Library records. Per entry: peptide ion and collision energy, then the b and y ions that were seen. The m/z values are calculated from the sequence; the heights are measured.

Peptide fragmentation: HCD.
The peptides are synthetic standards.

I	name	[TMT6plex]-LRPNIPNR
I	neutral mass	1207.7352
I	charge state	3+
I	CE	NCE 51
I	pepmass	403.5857
n	M/Z	int	Annotation
1	175.119	999	y1
2	193.611	20	y3^2+
3	250.181	80	b2^2+
4	289.162	180	y2
5	298.708	40	b3^2+
6	343.254	500	b1
7	355.729	210	b4^2+
8	386.215	549	y3
9	499.299	70	y4
10	596.408	10	b3
11	613.342	70	y5
12	710.394	90	y6
END

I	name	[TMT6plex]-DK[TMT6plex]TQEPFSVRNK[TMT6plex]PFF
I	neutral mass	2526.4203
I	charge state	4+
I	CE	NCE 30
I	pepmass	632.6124
n	M/Z	int	Annotation
1	345.197	166	b1
2	351.731	125	b2^2+
3	402.255	125	b3^2+
4	410.207	166	y3
5	466.284	166	b4^2+
6	530.806	999	b5^2+
7	549.647	166	b10^3+
8	587.661	83	b11^3+
9	652.866	83	b7^2+
10	696.382	83	b8^2+
11	728.417	208	y14^3+
12	734.419	500	y10^2+
13	798.940	42	y11^2+
14	913.494	42	y13^2+
END

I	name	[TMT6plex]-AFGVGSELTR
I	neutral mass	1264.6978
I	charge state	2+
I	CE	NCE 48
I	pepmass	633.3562
n	M/Z	int	Annotation
1	175.119	999	y1
2	276.167	160	y2
3	301.207	569	b1
4	389.251	190	y3
5	448.276	160	b2
6	505.297	410	b3
7	518.293	30	y4
8	604.366	150	b4
9	661.387	180	b5
10	748.419	140	b6
11	761.415	20	y7
12	818.437	60	y8
13	877.462	110	b7
14	965.505	50	y9
END

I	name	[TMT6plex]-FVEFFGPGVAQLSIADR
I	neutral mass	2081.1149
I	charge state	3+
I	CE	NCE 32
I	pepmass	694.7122
n	M/Z	int	Annotation
1	175.119	290	y1
2	290.146	90	y2
3	361.183	150	y3
4	377.239	70	b1
5	474.267	160	y4
6	476.307	80	b2
7	561.299	609	y5
8	563.814	330	y11^2+
9	592.325	80	y12^2+
10	605.350	350	b3
11	674.383	480	y6
12	752.418	709	b4
13	802.442	480	y7
14	873.479	939	y8
15	899.486	480	b5
16	956.508	999	b6
17	972.547	140	y9
18	1029.569	160	y10
19	1110.582	350	b8
20	1126.621	190	y11
21	1183.643	110	y12
22	1209.651	100	b9
23	1280.688	50	b10
END

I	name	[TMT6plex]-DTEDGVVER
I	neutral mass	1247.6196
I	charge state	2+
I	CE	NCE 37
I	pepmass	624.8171
n	M/Z	int	Annotation
1	175.119	709	y1
2	304.162	50	y2
3	345.197	210	b1
4	403.230	40	y3
5	446.245	60	b2
6	559.320	999	y5
7	575.287	140	b3
8	674.347	110	y6
9	690.314	639	b4
10	747.336	579	b5
11	803.389	80	y7
12	846.404	689	b6
13	904.437	440	y8
14	945.473	240	b7
15	1074.515	240	b8
END

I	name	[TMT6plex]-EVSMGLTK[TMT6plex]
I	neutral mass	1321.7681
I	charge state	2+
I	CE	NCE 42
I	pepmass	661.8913
n	M/Z	int	Annotation
1	359.213	999	b1
2	376.276	360	y1
3	458.281	350	b2
4	477.323	310	y2
5	545.313	400	b3
6	590.407	90	y3
7	647.429	230	y4
8	676.354	130	b4
9	733.375	340	b5
10	778.469	90	y5
11	846.459	140	b6
12	865.501	170	y6
13	947.507	50	b7
14	964.570	100	y7
END

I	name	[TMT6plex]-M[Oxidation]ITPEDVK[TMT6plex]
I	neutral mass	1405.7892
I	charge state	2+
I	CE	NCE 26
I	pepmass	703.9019
n	M/Z	int	Annotation
1	376.276	180	y1
2	377.206	260	b1
3	408.737	10	y5^2+
4	475.344	999	y2
5	490.290	210	b2
6	590.371	110	y3
7	591.337	390	b3
8	719.414	20	y4
9	816.466	649	y5
10	917.514	290	y6
11	932.460	589	b6
12	1030.598	230	y7
END

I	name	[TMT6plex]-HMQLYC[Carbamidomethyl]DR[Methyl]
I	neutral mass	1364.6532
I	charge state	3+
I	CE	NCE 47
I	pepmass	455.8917
n	M/Z	int	Annotation
1	184.118	80	b1^2+
2	189.135	340	y1
3	249.638	10	b2^2+
4	304.162	60	y2
5	313.668	30	b3^2+
6	367.229	999	b1
7	464.192	140	y3
8	498.270	220	b2
9	626.328	50	b3
10	627.255	90	y4
11	740.340	20	y5
END

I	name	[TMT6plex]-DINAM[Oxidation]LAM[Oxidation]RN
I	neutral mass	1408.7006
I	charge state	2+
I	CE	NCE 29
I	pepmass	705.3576
n	M/Z	int	Annotation
1	133.061	120	y1
2	289.162	130	y2
3	345.197	999	b1
4	458.281	310	b2
5	507.234	60	y4
6	572.324	290	b3
7	639.331	300	b9^2+
8	643.361	310	b4
9	790.397	240	b5
10	903.481	150	b6
11	952.434	60	y8
12	974.518	140	b7
13	1065.518	90	y9
END